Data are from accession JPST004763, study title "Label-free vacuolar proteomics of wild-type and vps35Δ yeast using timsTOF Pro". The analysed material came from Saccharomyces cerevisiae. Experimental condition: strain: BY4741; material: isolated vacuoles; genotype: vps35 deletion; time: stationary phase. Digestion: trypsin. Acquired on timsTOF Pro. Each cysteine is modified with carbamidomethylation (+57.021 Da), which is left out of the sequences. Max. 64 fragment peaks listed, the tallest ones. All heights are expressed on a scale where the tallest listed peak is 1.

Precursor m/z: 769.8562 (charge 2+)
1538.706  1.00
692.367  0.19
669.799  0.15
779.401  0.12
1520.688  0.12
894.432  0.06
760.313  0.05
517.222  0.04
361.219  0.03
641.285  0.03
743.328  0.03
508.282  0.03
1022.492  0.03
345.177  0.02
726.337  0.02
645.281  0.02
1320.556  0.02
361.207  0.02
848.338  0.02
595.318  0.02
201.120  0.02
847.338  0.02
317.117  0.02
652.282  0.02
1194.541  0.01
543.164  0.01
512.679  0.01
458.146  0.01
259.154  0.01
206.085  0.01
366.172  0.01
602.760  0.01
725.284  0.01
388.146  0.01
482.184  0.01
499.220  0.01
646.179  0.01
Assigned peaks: y(3) 361.219; y(4) 508.282; y(5) 595.318; y(6) 692.367; y(7) 779.401; y(8) 894.432; y(9) 1022.492; y(11) 1194.541; y(12)++ 641.285; y(13)++ 669.799; y(14)++ 726.337; b(2) 201.120; b(4) 345.177; b(6) 517.222; b(7) 645.281; b(8) 760.313; b(9) 847.338; y(13)-H2O 1320.556; b(6)-H2O 499.220; precursor 1538.706; int(SGDQ) 388.146
Suggested sequence: SLGSGDQDSPSFSVR [high, 99%]
Mods: none | Elemental formula: C63H99N19O26 | Error: -2.0 ppm | Matched intensity: 85% | Bonds covered: 11 of 14 | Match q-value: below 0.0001 | Observed mass: 1537.698 Da